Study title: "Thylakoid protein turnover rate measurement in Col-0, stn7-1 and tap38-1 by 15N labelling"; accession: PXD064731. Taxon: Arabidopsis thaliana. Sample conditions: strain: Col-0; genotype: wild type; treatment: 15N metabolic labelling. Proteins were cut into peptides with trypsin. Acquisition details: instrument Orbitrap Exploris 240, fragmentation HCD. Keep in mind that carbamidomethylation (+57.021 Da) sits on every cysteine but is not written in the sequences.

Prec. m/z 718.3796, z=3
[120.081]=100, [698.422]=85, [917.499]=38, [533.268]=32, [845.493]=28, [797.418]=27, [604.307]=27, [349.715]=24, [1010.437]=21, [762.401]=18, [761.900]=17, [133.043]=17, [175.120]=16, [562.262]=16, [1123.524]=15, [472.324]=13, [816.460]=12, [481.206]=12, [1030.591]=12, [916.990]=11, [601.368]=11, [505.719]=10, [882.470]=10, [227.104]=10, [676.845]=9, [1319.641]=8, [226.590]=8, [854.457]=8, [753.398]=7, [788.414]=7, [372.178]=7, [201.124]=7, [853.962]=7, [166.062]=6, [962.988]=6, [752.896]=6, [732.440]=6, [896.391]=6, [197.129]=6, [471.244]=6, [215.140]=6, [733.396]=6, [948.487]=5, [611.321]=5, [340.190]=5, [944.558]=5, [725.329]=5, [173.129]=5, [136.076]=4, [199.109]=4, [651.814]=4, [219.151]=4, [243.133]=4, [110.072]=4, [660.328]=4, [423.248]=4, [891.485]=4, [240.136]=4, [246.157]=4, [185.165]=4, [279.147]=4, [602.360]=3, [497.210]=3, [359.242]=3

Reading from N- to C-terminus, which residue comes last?
It is arginine (R).

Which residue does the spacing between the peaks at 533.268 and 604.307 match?
Gap: 71.039 | Match: alanine (A) | Residue mass: 71.037

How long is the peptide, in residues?
20 residues.

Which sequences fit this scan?
(+27.99)-HLSDPFGNNLLTVIAGTAER, 85%; alternatively other, 15%

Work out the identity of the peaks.
ion	m/z
imm H	110.07
imm F	120.08
b1+	166.06
int(LS-CO)	173.13
y1+	175.12
int(LT-H2O)	197.13
int(LS)	201.12
int(LT)	215.14
b2+	279.15
b4+	481.21
b9-NH3++	497.21
b9++	505.72
y5+	533.27
b10++	562.26
y6+	604.31
b12-H2O++	660.33
b6+	725.33
y8+	816.46
b8+	896.39
y9+	917.50
b9+	1010.44
y10+	1030.59
b10+	1123.52
b12-H2O+	1319.64

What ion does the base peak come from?
The annotation at m/z 120.081 is imm F, which stands for the immonium ion of phenylalanine.

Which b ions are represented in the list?
b1, b2, b4, b6, b8, b9 and b10.